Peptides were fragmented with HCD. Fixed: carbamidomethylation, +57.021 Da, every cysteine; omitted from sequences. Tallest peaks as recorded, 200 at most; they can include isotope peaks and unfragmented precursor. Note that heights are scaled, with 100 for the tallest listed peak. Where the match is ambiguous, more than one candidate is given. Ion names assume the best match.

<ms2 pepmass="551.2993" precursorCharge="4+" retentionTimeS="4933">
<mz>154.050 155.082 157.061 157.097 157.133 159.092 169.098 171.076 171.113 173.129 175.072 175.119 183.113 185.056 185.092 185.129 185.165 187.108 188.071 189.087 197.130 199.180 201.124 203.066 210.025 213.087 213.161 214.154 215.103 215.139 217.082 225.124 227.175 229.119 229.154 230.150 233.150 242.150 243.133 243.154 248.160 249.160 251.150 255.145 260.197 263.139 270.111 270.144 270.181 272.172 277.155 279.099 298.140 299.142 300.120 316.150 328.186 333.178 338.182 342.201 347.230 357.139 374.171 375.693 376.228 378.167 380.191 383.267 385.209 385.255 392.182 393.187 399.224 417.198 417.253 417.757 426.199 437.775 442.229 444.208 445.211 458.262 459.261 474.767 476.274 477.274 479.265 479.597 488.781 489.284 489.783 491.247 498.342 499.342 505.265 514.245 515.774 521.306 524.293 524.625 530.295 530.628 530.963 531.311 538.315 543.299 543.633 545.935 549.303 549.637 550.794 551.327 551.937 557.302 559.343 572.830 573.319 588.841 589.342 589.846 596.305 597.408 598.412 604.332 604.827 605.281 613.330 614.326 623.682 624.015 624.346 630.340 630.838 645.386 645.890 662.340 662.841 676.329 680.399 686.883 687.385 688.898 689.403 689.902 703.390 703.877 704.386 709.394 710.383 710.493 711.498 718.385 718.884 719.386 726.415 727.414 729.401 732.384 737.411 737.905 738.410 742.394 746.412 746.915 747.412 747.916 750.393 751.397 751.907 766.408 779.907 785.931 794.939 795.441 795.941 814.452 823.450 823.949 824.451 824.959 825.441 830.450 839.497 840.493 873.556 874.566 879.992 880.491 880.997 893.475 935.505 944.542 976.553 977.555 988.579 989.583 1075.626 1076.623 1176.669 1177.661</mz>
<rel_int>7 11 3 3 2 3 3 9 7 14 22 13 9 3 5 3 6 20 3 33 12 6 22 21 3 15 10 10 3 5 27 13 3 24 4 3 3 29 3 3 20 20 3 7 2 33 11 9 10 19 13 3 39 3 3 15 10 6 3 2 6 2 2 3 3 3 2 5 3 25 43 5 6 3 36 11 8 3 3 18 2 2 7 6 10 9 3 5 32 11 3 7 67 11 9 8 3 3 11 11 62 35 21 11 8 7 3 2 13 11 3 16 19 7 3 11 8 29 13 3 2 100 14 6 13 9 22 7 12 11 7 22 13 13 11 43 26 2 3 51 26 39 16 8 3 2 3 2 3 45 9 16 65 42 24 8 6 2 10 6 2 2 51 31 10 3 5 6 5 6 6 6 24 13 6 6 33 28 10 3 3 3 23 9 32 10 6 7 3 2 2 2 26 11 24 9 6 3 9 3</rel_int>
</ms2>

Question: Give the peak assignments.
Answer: y2 = 248.160 | y3 = 347.230 | y4 = 476.274 | y5 = 613.330 | y6 = 726.415 | y7 = 839.497 | y8 = 976.553 | y8^2+ = 488.781 | y9 = 1075.626 | y9^2+ = 538.315 | y10 = 1176.669 | y10^2+ = 588.841 | y11^2+ = 645.386 | y12^2+ = 688.898 | y13^2+ = 746.412 | y14^2+ = 794.939 | y14^3+ = 530.295 | y15^2+ = 823.450 | y15^3+ = 549.303 | y16^2+ = 879.992 | b2 = 203.066 | b3 = 316.150 | b4 = 444.208 | y2-H2O = 230.150 | y4-H2O = 458.262 | y6-NH3 = 709.394 | y13-H2O^2+ = 737.411 | y14-H2O^2+ = 785.931 | y17-NH3^2+ = 935.505 | b2-H2O = 185.056 | b3-H2O = 298.140 | b4-H2O = 426.199 | b6-H2O = 596.305 | a2 = 175.072 | internal-GPD = 270.111 | internal-PDS = 300.120 | internal-TVH = 338.182 | internal-GPDS = 357.139 | internal-IHE = 380.191 | internal-DSLT = 417.198 | internal-IHEV = 479.265 | b3-H2O 13C = 299.142 | b4 13C = 445.211 | y8^2+ 13C = 489.284 | y8^2+ 13C2 = 489.783 | y14^3+ 13C = 530.628 | y14^3+ 13C2 = 530.963 | y15^3+ 13C = 549.637 | y10^2+ 13C = 589.342 | y10^2+ 13C2 = 589.846 | y11^2+ 13C = 645.890 | y12^2+ 13C = 689.403 | y12^2+ 13C2 = 689.902 | y6 13C = 727.414 | y13^2+ 13C = 746.915 | y13^2+ 13C2 = 747.412 | y13^2+ 13C3 = 747.916 | y14^2+ 13C = 795.441 | y14^2+ 13C2 = 795.941 | y15^2+ 13C = 823.949 | y15^2+ 13C2 = 824.451 | y15^2+ 13C3 = 824.959 | y16^2+ 13C = 880.491 | y16^2+ 13C2 = 880.997 | y8 13C = 977.555 | y9 13C = 1076.623

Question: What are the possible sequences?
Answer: DSLQLGPDSLTVHLIHEVTK
How sure: 0.99

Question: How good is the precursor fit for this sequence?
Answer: Against the calculated m/z of 551.2996, the error is -0.5 ppm.

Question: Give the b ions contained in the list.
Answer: b2, b3 and b4.